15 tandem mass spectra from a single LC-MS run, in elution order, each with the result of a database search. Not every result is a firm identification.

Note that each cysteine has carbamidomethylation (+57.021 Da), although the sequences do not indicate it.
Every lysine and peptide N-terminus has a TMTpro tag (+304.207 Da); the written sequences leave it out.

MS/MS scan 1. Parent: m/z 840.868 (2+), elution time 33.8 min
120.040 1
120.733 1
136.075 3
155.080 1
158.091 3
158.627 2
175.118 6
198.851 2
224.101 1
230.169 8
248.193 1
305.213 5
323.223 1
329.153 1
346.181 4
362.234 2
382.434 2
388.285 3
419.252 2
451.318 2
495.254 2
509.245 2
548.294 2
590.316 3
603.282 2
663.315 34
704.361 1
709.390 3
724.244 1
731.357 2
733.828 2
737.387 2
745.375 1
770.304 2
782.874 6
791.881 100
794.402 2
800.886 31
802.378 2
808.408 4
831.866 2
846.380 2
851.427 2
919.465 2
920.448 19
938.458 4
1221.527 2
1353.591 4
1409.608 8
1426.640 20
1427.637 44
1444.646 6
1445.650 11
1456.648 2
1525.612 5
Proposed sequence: GGGNFGGS[+79.9663]PGYGGGR (very high)
Fragment ions: imm(Y) (136.08), int. PG (155.08), y1-17 (158.09), y1 (175.12), tag ion (305.21), y4-17 (329.15), y4 (346.18), b1 (362.23), b2 (419.25), y5 (509.25), b4 (590.32), y7 (663.32), a5 (709.39), b5 (737.39), precursor-98(2+) (791.88), b6 (794.40), precursor-18(2+) (831.87), y10-98 (846.38), b7 (851.43), b8-98 (920.45), y14-98 (1221.53)

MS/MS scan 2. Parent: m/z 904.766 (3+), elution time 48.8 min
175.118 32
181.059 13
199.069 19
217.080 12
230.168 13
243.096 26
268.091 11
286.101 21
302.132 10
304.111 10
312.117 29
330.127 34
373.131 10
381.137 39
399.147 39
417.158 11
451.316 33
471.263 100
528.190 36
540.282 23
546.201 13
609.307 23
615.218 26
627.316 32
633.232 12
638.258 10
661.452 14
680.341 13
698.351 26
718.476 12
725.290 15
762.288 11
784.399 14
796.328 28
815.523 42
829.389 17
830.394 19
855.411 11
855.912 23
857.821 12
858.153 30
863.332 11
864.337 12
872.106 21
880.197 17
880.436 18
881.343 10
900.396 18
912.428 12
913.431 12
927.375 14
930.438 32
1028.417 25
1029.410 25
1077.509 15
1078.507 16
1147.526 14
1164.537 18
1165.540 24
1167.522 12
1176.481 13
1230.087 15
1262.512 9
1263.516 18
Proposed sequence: Y[+79.9663]RSQSGEDESMNQPGPIK with an M+1 precursor (very low) or YRSQSGEDES[+79.9663]MNQPGPIK with an M+1 precursor (very low) or YRSQS[+79.9663]GEDESMNQPGPIK with an M+1 precursor (very low)
Fragment ions for the leading candidate: y1 (451.32), y3 (661.45), y4 (718.48), y5 (815.52)

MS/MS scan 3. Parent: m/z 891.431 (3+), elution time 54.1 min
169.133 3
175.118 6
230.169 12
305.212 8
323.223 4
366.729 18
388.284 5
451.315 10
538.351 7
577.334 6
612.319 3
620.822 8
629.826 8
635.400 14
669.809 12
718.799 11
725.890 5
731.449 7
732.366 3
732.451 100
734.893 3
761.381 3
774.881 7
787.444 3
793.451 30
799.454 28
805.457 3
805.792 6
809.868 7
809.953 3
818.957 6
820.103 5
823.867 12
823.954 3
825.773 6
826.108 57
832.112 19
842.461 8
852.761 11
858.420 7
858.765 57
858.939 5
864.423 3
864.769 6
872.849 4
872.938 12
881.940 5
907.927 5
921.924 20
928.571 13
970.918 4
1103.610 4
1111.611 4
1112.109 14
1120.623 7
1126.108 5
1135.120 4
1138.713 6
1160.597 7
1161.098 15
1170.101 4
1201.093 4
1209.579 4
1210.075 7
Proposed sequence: S[+79.9663]RSQSRS[+79.9663]NS[+79.9663]PLPVPPSK (very low) or S[+79.9663]RSQS[+79.9663]RSNS[+79.9663]PLPVPPSK (very low) or SRSQS[+79.9663]RS[+79.9663]NS[+79.9663]PLPVPPSK (very low) or SRS[+79.9663]QSRS[+79.9663]NS[+79.9663]PLPVPPSK (very low)
Fragment ions for the leading candidate: tag ion (305.21), y4(2+) (366.73), y1 (451.32), y2 (538.35), y3 (635.40), b9-98(2+) (718.80), y4 (732.45), b11-98(2+) (823.87), precursor-98(3+) (858.77), b11(2+) (872.85), b13-98(2+) (921.92), y6 (928.57), b13(2+) (970.92), y8 (1138.71)

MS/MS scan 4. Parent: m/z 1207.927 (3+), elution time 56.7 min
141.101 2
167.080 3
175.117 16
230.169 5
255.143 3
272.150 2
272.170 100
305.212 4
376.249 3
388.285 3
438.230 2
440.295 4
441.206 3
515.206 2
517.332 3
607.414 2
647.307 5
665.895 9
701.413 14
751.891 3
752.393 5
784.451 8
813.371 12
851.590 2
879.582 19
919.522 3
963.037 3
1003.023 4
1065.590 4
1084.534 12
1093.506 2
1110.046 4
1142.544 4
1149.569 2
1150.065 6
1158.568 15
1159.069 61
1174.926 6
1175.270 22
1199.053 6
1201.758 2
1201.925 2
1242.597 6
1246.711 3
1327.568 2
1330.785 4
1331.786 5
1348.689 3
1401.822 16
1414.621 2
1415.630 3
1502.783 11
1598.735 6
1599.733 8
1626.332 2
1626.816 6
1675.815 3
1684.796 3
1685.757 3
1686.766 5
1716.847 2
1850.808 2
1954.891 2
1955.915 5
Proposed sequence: AAKPGPAEAPS[+79.9663]PTASPSGDASPPATAPYDPR with an M+2 precursor (high)
Fragment ions: y1 (175.12), y2-17 (255.14), y2 (272.17), tag ion (305.21), b1 (376.25), int. PPATA (438.23), b3(2+) (440.30), int. PSGDAS (515.21), b5(2+) (517.33), y5 (647.31), b8(2+) (665.90), b9(2+) (701.41), b11-98(2+) (784.45), a3 (851.59), b3 (879.58), y10 (1084.53), b7 (1201.76), y12 (1242.60), b8 (1330.79), b8 isotope (1331.79), b9 (1401.82), y16 (1598.74), y16 isotope (1599.73), y17 (1685.76), y17 isotope (1686.77), y20 (1954.89)

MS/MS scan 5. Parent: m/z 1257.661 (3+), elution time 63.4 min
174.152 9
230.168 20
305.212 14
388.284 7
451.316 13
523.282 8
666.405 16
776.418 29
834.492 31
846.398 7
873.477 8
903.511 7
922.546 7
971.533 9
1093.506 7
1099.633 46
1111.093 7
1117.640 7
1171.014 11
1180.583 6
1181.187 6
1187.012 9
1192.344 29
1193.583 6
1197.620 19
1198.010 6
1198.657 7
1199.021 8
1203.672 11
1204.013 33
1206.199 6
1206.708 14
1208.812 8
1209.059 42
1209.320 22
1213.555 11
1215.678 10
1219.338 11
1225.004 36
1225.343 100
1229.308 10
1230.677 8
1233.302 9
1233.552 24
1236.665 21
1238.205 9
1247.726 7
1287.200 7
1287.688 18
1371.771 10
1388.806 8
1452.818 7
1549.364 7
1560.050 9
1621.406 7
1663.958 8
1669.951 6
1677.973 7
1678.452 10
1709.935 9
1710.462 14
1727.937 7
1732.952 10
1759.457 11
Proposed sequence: QSQQPM[+15.9949]KPIS[+79.9663]PVKDPVS[+79.9663]PASQK with an M+1 precursor (high)
Fragment ions: tag ion (305.21), y1 (451.32), y3 (666.41), b4 (776.42), y5 (834.49), b5 (873.48), y6-98 (903.51), y8-98 (1099.63), y14(2+) (1111.09), y8-17 (1180.58), y8 (1197.62), b14-98(2+) (1238.21), b14(2+) (1287.20), b7-64 (1388.81), b7 (1452.82), y10-17 (1727.94)

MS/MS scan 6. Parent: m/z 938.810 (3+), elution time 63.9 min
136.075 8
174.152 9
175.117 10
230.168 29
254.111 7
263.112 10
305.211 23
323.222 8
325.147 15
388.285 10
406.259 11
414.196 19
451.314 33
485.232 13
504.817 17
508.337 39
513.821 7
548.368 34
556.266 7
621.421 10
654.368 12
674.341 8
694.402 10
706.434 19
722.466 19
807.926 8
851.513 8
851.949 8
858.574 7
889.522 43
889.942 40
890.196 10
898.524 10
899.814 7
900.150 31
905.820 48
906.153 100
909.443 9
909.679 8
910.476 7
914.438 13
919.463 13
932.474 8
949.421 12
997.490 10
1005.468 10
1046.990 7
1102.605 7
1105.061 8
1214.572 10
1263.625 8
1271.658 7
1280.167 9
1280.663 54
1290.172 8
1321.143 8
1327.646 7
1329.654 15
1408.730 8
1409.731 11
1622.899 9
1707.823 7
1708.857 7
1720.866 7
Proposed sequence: TTKS[+79.9663]PSDSGYSYETIGK with an M+1 precursor (high) or TT[+79.9663]KSPSDSGYSYETIGK with an M+1 precursor (very low)
Fragment ions for the leading candidate: imm(Y) (136.08), tag ion (305.21), b1 (406.26), y1 (451.31), b4-98(2+) (504.82), y2 (508.34), y3 (621.42), b7-98(2+) (654.37), y4 (722.47), b10-98(2+) (807.93), y5 (851.51), precursor-98(3+) (905.82), precursor-98(3+) isotope (906.15), precursor-18(3+) (932.47), b13-98(2+) (997.49), y13 (1707.82)

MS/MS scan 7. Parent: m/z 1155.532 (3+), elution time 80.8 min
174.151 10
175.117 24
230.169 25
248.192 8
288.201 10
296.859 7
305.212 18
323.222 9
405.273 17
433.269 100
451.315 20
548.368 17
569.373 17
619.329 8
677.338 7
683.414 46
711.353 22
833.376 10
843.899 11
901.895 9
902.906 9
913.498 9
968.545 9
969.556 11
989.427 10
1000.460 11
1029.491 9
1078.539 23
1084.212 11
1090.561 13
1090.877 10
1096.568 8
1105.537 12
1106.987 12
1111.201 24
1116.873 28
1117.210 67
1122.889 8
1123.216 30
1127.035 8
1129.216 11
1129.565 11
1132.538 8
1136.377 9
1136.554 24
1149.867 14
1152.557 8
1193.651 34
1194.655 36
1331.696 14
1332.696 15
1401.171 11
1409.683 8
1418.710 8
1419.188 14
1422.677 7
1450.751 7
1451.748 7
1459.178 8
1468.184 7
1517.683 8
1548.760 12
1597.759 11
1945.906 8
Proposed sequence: QPPGTQQSHSS[+79.9663]PGEITSS[+79.9663]PQGLDNPALLR with an M+1 precursor (low) or QPPGTQQS[+79.9663]HSSPGEITSS[+79.9663]PQGLDNPALLR with an M+1 precursor (very low) or QPPGTQQSHS[+79.9663]SPGEITSS[+79.9663]PQGLDNPALLR with an M+1 precursor (very low) or QPPGTQQSHSS[+79.9663]PGEITS[+79.9663]SPQGLDNPALLR with an M+1 precursor (very low)
Fragment ions for the leading candidate: y1 (175.12), y2 (288.20), tag ion (305.21), a1 (405.27), b1 (433.27), y5 (569.37), y6 (683.41), b11-98(2+) (711.35), b14(2+) (901.90), b6 (913.50), y9 (968.55), y9 isotope (969.56), y11 (1193.65), y11 isotope (1194.66), y14-98 (1450.75), y14-98 isotope (1451.75)

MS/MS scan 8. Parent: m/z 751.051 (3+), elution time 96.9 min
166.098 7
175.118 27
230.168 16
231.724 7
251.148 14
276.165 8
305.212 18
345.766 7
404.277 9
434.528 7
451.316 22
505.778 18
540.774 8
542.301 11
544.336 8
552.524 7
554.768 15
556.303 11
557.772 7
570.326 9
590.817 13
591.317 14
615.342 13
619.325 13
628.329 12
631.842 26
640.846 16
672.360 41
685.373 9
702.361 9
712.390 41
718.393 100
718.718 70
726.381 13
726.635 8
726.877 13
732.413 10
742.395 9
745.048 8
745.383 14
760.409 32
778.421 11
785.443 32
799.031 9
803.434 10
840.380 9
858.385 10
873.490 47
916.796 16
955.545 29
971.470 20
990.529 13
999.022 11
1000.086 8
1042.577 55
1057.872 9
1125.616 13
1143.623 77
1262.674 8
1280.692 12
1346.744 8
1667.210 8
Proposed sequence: VS[+79.9663]ASELHTSGILGPETLR (high) or VSAS[+79.9663]ELHTSGILGPETLR (very low)
Fragment ions for the leading candidate: y1 (175.12), int. LH (251.15), tag ion (305.21), b1 (404.28), b7-98(2+) (505.78), b3-98 (544.34), b7(2+) (554.77), b8-98(2+) (556.30), y5 (615.34), b10-98(2+) (628.33), y12-18(2+) (631.84), y12(2+) (640.85), y6 (672.36), precursor-98(3+) (718.39), precursor-18(3+) (745.05), precursor-17(3+) (745.38), b5-98 (760.41), y7 (785.44), b5-18 (840.38), b5 (858.39), b6-98 (873.49), y9 (955.55), b6 (971.47), y10 (1042.58), y11-18 (1125.62), y11 (1143.62), y12-18 (1262.67), y12 (1280.69)

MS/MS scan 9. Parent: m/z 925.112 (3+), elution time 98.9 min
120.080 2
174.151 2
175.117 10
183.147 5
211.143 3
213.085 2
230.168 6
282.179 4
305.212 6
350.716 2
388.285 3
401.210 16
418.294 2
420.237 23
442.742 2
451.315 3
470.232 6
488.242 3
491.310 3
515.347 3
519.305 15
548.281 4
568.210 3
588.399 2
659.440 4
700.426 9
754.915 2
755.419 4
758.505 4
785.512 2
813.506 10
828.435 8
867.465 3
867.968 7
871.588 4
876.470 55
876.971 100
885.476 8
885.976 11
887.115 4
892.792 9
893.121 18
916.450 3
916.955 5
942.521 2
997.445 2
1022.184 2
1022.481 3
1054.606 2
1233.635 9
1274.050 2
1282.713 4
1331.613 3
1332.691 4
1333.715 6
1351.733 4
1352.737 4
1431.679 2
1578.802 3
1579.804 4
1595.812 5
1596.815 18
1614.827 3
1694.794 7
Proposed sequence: LGIAVIHGEAQDAES[+79.9663]DLVDGRHS (very low) or DVMGSSAGAGSGEFHVY[+79.9663]RHLRR (very low)
Fragment ions for the leading candidate: tag ion (305.21), b1 (418.29), b3 (588.40), b4 (659.44), b12(2+) (754.92), b12(2+) isotope (755.42), b5 (758.51), b6 (871.59)

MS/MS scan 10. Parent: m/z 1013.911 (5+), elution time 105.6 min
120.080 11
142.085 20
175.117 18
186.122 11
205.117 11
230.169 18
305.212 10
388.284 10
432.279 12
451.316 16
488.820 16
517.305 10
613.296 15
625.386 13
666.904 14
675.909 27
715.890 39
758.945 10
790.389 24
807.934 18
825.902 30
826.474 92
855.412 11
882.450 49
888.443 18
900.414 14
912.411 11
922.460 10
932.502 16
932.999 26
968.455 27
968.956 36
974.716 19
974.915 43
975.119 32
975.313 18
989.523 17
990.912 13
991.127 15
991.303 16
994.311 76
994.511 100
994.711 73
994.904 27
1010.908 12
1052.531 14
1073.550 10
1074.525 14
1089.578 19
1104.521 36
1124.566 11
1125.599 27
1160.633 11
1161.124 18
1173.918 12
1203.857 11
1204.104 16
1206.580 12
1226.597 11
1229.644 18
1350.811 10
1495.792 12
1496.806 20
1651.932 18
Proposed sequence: KGS[+79.9663]LSSVTPS[+79.9663]PTPENEDLHAATVNPDPSLKEFEGATLR with an M+1 precursor (moderate)
Fragment ions: imm(F) (120.08), y1 (175.12), y3-18(2+) (186.12), tag ion (305.21), b3-98(2+) (432.28), b4-98(2+) (488.82), y5 (517.31), b7-98(2+) (625.39), b8-98(2+) (675.91), b8-18(2+) (715.89), b10-98(2+) (807.93), y12(2+) (826.47), y8 (922.46), y14(2+) (932.50), y14(2+) isotope (933.00), y15(2+) (989.52), y17(2+) (1089.58), y19(2+) (1160.63), y19(2+) isotope (1161.12), y29(3+) (1173.92), b8-98 (1350.81), y12 (1651.93)

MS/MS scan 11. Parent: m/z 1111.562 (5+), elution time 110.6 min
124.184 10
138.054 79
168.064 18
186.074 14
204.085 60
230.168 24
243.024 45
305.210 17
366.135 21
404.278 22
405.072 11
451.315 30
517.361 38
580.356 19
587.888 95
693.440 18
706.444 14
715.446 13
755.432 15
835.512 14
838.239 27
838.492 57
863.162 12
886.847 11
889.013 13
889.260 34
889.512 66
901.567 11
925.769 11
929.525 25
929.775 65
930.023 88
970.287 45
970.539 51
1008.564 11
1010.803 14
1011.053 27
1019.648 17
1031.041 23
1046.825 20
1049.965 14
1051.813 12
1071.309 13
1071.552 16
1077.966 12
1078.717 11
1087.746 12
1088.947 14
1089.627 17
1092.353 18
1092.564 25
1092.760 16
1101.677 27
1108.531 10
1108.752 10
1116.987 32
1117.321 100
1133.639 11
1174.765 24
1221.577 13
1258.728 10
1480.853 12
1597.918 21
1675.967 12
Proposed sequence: VLPSISLSPGPQPPKS[+79.9663]PGPHSEEEDEAEPS[+79.9663]TVPGT[+79.9663]PPPKK (very low) or VLPSISLSPGPQPPKS[+79.9663]PGPHS[+79.9663]EEEDEAEPSTVPGT[+79.9663]PPPKK (very low) or VLPSISLSPGPQPPKS[+79.9663]PGPHSEEEDEAEPST[+79.9663]VPGT[+79.9663]PPPKK (very low)
Fragment ions for the leading candidate: tag ion (305.21), b1 (404.28), y1 (451.32), b2 (517.36), y5(2+) (587.89), y8-98(2+) (706.44), y8(2+) (755.43), b8 (1101.68), y5 (1174.77), b12 (1480.85)

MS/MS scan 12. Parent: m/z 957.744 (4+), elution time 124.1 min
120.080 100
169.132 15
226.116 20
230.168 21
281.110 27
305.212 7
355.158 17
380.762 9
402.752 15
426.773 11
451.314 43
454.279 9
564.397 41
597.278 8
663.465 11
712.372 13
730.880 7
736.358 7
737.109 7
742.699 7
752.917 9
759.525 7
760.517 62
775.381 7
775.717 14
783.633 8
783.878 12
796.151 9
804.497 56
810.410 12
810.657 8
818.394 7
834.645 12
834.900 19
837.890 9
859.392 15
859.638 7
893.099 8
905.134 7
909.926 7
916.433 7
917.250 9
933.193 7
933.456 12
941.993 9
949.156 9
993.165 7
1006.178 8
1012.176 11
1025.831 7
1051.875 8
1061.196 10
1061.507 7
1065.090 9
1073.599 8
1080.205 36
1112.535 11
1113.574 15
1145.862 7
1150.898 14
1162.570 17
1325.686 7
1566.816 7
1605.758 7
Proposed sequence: FRLT[+79.9663]PPS[+79.9663]PVRSEPQPAVPQELEM[+15.9949]PVLK with an M+1 precursor (moderate) or FRLT[+79.9663]PPSPVRS[+79.9663]EPQPAVPQELEM[+15.9949]PVLK with an M+1 precursor (very low) or FRLT[+79.9663]PPS[+79.9663]PVRSEPQPAVPQ[+0.9840]ELEM[+15.9949]PVLK (very low)
Fragment ions for the leading candidate: imm(F) (120.08), int. PQ (226.12), tag ion (305.21), int. EPQ (355.16), y4(2+) (380.76), b4-98(2+) (402.75), y1 (451.31), y5(2+) (454.28), y2 (564.40), int. PQELE (597.28), y3 (663.47), y4 (760.52), b17(3+) (775.38), b17(3+) isotope (775.72), b4-98 (804.50), b12(2+) (916.43), b17-98(2+) (1113.57), b17(2+) (1162.57)

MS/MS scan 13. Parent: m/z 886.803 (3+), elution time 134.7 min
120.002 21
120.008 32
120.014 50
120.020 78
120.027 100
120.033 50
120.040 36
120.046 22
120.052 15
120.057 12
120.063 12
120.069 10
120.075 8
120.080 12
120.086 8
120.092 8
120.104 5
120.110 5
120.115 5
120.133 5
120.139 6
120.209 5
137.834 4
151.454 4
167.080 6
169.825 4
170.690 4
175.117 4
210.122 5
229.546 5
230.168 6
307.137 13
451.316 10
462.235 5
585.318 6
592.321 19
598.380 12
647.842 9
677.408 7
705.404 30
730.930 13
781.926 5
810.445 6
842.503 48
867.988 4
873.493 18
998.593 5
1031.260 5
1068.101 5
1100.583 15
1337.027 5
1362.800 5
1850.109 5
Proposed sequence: ATDIPASAS[+79.9663]PPPVAGVPFFK with an M+1 precursor (moderate) or ATDIPAS[+79.9663]ASPPPVAGVPFFK with an M+1 precursor (very low)
Fragment ions for the leading candidate: imm(F) (120.08), y1 (451.32), b3 (592.32), y2 (598.38), a4 (677.41), b4 (705.40), y4 (842.50), b6 (873.49), y6 (998.59), b9-98 (1100.58), y10 (1362.80)

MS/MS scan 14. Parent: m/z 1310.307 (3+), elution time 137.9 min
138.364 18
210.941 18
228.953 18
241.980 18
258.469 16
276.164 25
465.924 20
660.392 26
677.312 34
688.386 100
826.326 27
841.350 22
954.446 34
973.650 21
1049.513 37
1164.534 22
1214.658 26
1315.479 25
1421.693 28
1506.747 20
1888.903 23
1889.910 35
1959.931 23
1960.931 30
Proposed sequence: SQS[+79.9663]VPASTGLGWGSGLVAPLQEGSIDSTLAGTQDTR with an M+1 precursor (low) or S[+79.9663]QSVPASTGLGWGSGLVAPLQEGSIDSTLAGTQDTR with an M+1 precursor (very low)
Fragment ions for the leading candidate: y2 (276.16), y6 (677.31), b4-98 (688.39), b6 (954.45), y10 (1049.51), y11 (1164.53), b10-98 (1214.66), y14 (1421.69), y18 (1888.90), y18 isotope (1889.91), y19 (1959.93), y19 isotope (1960.93)

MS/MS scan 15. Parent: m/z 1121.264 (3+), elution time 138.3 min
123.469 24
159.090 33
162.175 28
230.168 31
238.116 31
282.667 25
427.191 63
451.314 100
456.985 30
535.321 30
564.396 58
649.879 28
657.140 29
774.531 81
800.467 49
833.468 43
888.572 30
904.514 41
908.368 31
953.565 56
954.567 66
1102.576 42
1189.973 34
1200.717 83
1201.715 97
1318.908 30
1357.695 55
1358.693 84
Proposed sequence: TQLWAS[+79.9663]EPGTPPLPTSLPSQNPILK with an M+1 precursor (low) or TQLWAS[+79.9663]EPGTPPLPTSLPSQ[+0.9840]NPILK (very low) or TQLWASEPGT[+79.9663]PPLPTSLPSQNPILK with an M+1 precursor (very low)
Fragment ions for the leading candidate: imm(W) (159.09), int. PSQN (427.19), y1 (451.31), y2 (564.40), y4 (774.53), b4 (833.47), y5 (888.57), b5 (904.51), y15(2+) (953.57), b7-98 (1102.58), y8 (1200.72), y8 isotope (1201.72), y22(2+) (1357.70)

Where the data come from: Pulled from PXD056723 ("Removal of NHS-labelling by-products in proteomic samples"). The study's record names Homo sapiens and Bos taurus. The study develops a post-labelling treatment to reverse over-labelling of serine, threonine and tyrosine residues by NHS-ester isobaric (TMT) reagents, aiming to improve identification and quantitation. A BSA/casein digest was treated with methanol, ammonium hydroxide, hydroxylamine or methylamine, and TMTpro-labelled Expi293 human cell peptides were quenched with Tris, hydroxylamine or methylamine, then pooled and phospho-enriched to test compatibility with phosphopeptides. Recorded for this sample: strain: Expi293; material: cell line tryptic peptides; treatment: pooled quench conditions; extract: phosphopeptide enriched (Zr IMAC); pooled channels: Tris, hydroxylamine, methylamine quench. For digestion, trypsin was used. Mass spectrometer Orbitrap Ascend, fragmentation HCD.